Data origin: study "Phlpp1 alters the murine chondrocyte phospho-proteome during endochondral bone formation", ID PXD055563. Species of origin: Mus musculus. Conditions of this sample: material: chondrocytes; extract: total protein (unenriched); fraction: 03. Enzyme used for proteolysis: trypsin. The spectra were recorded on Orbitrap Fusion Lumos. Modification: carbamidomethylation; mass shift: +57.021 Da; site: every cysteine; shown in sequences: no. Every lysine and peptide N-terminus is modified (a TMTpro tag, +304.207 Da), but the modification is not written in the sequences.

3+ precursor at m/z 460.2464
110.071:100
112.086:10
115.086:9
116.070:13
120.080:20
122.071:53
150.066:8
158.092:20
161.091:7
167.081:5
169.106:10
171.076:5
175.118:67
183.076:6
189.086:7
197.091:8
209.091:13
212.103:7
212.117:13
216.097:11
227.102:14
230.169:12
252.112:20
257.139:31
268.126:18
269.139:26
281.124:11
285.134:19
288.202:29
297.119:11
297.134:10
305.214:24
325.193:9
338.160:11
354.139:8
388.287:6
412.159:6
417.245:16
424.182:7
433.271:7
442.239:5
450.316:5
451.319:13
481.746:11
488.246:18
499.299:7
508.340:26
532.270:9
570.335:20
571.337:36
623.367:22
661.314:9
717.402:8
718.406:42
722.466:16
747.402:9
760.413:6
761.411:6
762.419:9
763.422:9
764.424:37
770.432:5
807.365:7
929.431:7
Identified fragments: y1 +R (175.118); y2 +L (288.202); y3 +E (417.245); y4 +D (532.270); y5 +E (661.314); b1 +Q (433.271); b5²⁺ (481.746); y1-NH3 (158.092); y7-NH3 (929.431); immonium R-NH3 (112.086); cleaved tag (305.214)
Best candidate: QEREDELR
ID confidence: 0.99
Modified residues: only the fixed ones
Theoretical neutral mass: 1377.7173 Da
Error: +0.1 ppm
Explained intensity: 20%
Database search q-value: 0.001
Measured neutral mass: 1377.717 Da